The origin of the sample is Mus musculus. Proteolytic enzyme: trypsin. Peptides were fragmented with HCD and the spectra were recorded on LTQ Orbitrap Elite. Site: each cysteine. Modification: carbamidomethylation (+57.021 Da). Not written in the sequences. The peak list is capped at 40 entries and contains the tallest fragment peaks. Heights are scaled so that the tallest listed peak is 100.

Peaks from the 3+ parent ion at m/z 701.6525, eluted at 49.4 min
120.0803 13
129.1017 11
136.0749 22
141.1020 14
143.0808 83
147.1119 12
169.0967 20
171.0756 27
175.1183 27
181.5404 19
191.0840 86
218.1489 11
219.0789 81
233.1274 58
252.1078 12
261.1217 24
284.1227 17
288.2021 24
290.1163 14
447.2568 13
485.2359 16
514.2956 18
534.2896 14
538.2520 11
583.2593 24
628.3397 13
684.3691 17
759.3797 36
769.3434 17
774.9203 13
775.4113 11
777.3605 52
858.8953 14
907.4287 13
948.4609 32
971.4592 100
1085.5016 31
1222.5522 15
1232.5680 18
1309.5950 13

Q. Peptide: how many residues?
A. 18 residues in total.

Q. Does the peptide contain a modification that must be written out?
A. The answer is no.

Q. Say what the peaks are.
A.
m/z 175.12: y1 +R
m/z 288.20: y2 +L
m/z 514.30: y4 +PE
m/z 628.34: y5 +N
m/z 759.38: y6 +M
m/z 971.46: y8 +PD
m/z 1085.50: y9 +N
m/z 1222.55: y10 +H
m/z 1309.60: y11 +S
m/z 777.36: y13^2+ +PF
m/z 858.90: y14^2+ +Y
m/z 219.08: b2 +SM
m/z 290.12: b3 +A
m/z 191.08: a2
m/z 141.10: internal AP-28
m/z 169.10: internal AP
m/z 233.13: internal PY-28
m/z 252.11: internal HN
m/z 261.12: internal PY
m/z 583.26: internal PFSHN
m/z 120.08: immonium F
m/z 136.07: immonium Y

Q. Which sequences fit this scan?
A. SMAPYPFSHNPDMNPELR 0.99